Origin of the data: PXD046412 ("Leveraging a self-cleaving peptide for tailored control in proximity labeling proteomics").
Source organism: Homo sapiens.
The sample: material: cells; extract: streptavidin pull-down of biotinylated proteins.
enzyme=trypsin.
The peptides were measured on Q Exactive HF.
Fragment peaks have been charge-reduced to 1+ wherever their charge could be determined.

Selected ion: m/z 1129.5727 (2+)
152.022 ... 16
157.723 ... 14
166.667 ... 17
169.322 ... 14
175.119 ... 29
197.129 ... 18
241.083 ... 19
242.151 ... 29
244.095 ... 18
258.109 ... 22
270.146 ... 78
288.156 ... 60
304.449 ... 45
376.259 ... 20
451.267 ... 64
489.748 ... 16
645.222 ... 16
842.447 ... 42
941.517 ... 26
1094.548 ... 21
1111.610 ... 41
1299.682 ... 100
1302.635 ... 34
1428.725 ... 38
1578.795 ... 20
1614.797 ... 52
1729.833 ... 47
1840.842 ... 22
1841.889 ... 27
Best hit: SSLIQDWETSGLVYLDYIR (confidence 99%)
Modified residues: none; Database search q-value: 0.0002; Protein: Nuclear pore complex protein Nup98-Nup96 (NUP98, P52948); Location: 1680-1698; Organism: Homo sapiens
Interpreted peaks: 175.119 y1; 242.151 int. IQ; 270.146 b3-H2O; 288.156 b3; 451.267 y3; 842.447 y6; 941.517 y7; 1111.610 y9; 1299.682 y11; 1428.725 y12; 1614.797 y13; 1729.833 y14; 1840.842 y15-NH3